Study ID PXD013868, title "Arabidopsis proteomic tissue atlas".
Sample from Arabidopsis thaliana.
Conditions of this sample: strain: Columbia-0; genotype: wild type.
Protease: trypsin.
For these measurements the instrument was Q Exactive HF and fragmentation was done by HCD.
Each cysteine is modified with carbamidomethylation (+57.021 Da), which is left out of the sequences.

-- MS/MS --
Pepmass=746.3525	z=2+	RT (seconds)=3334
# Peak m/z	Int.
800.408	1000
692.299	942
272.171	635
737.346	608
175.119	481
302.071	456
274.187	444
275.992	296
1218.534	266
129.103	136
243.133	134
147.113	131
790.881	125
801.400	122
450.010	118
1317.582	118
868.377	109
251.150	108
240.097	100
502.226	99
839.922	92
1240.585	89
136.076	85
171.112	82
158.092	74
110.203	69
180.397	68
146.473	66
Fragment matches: 175.119 y1, 274.187 y2, 800.408 y6, 692.299 b5, 1317.582 b10, 158.092 y1-NH3, 240.097 b2-H2O, 737.346 prec-H2O^2, 136.076 Imm-Y
Ranking:
1) EQYRDPWNEVR: strong
Molecular formula: C65H94N20O21 | Calculated mass: 1490.6902 Da | Mass error: +0.1 ppm | Explained intensity: 55% | Backbone bonds with an ion: 3 of 10 | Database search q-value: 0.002 | Residues whose order the peaks leave open: E1-D5, P6-E9